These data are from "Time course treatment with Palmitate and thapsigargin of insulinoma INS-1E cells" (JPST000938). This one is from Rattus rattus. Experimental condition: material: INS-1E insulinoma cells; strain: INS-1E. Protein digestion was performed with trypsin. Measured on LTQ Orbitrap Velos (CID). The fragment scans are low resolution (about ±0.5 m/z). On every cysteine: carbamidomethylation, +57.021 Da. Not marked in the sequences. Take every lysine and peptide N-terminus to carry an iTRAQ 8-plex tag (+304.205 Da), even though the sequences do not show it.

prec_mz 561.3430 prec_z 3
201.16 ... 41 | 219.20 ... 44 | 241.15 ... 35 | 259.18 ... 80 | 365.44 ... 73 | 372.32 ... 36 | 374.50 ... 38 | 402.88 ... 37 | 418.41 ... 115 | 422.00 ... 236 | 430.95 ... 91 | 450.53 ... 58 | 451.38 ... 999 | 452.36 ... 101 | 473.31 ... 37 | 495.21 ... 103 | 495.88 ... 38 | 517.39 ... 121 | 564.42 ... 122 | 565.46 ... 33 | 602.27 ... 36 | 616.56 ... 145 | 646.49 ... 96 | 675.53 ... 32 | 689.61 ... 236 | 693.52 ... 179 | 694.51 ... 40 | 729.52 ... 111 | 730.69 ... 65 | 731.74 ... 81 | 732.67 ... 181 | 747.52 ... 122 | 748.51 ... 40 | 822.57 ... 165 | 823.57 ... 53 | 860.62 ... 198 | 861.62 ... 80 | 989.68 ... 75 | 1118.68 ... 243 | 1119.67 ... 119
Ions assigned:
- 365.44: b4-H2O^2
- 374.50: b4^2
- 402.88: y4-H2O^2
- 418.41: b1
- 422.00: b5-H2O^2
- 430.95: b5^2
- 451.38: y1
- 452.36: y1 isotope
- 495.21: b6^2
- 517.39: b2
- 564.42: y2
- 565.46: y2 isotope
- 616.56: b8^2
- 646.49: b3
- 675.53: y3-H2O
- 693.52: y3
- 694.51: y3 isotope
- 729.52: b4-H2O
- 730.69: b4-H2O isotope
- 747.52: b4
- 748.51: b4 isotope
- 822.57: y4
- 823.57: y4 isotope
- 860.62: b5
- 861.62: b5 isotope
- 989.68: b6
- 1118.68: b7
- 1119.67: b7 isotope
Sequence: IVETIEELK
Posterior probability: 0.99
PTMs: only the fixed ones
Theoretical neutral mass: 1681.0123 Da
Precursor error: -3.1 ppm
Intensity explained: 81%
Bond coverage: 8 of 8
From protein: Zinc finger MYM-type containing 3 (Zmym3, A0A8I6A895)
Precursor neutral mass: 1681.007 Da